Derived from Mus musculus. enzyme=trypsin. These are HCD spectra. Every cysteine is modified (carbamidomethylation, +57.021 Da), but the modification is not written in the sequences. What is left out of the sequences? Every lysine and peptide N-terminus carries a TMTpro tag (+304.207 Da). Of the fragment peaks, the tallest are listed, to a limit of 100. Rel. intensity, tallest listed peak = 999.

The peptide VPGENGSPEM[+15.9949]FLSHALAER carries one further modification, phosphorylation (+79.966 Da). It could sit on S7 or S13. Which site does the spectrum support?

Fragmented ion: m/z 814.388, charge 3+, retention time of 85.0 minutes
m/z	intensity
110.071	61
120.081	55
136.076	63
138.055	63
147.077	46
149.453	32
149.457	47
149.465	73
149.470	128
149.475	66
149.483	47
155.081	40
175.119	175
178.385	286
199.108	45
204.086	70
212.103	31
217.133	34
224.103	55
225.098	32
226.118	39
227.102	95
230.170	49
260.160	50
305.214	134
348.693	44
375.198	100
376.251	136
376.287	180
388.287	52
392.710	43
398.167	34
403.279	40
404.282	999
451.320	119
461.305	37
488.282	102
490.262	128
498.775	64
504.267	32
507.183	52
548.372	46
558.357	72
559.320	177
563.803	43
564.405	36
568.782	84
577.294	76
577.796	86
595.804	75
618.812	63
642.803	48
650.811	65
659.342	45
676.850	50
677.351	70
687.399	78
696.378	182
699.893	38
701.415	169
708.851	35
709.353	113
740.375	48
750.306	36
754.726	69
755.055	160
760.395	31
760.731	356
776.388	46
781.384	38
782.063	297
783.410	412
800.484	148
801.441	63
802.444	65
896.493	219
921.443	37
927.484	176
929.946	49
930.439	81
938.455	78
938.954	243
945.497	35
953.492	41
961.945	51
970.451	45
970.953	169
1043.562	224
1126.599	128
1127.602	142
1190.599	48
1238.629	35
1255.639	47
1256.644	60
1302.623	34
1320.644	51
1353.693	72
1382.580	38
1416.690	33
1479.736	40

Judged by y10(2+) at 595.804, y8 at 896.493 and y9 at 1043.562, the fit is to S7 and not to S13. The modification is located at S7, i.e. VPGENGS[+79.9663]PEM[+15.9949]FLSHALAER.

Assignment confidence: secure, 99%
Fragment annotation:
mz,ion
110.071,H immonium
120.081,F immonium
175.119,y1
305.214,whole tag
348.693,y6(2+)
375.198,y3
376.287,a1
398.167,internal PGEN
404.282,b1
488.282,y4
558.357,b3
559.320,y5
563.803,y10-CH4SO(2+)
595.804,y10(2+)
676.850,y12-CH4SO(2+)
677.351,y12-CH4SO(2+) M+1
687.399,b4
696.378,y6
708.851,y12(2+)
783.410,y7
801.441,b5
802.444,b5 M+1
896.493,y8
927.484,b7-H3PO4
970.451,y18-H3PO4(2+)
1043.562,y9
1126.599,y10-CH4SO
1127.602,y10-CH4SO M+1
1190.599,y10
1255.639,y11-CH4SO
1256.644,y11-CH4SO M+1
1302.623,y11-NH3
1416.690,y12